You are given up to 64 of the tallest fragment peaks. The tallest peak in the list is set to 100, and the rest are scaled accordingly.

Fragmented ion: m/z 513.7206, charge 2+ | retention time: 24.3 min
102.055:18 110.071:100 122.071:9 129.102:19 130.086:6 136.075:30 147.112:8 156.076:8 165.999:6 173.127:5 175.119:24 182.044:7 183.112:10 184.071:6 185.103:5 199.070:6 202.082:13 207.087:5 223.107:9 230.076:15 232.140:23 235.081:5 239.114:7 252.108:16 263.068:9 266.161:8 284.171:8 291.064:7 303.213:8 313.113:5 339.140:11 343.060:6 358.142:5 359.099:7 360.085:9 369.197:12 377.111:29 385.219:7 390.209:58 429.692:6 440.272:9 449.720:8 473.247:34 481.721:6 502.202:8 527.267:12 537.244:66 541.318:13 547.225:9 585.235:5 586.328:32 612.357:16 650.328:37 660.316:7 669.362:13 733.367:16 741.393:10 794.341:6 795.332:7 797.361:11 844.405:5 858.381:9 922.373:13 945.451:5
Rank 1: NDM[Oxidation]IM[Oxidation]GTGR
Confidence: near certain
Mods: oxidation on M3 and oxidation on M5 | Elemental formula: C38H67N13O16S2 | Monoisotopic mass: 1025.4270 Da | Mass error: -0.4 ppm | Bonds covered: 6 of 8 | Residues the ladder does not order: N1-D2, G6-T7
Peaks accounted for: 175.119 = y1, 232.140 = y2, 390.209 = y4, 537.244 = y5, 650.328 = y6, 797.361 = y7, 230.076 = b2, 377.111 = b3, 473.247 = y5-CH4SO, 586.328 = y6-CH4SO, 733.367 = y7-CH4SO, 313.113 = b3-CH4SO, 359.099 = b3-H2O, 360.085 = b3-NH3, 202.082 = a2, 481.721 = precursor-CH4SO++

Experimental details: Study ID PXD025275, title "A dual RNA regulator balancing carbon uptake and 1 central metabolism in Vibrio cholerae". The sample was prepared from Vibrio cholerae O1 biovar El Tor str. N16961. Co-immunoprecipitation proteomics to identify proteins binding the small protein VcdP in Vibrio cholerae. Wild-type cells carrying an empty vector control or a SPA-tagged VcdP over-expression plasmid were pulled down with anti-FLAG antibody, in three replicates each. Digestion enzyme: trypsin. The mass spectrometer used was Q Exactive Plus, with HCD as the fragmentation method.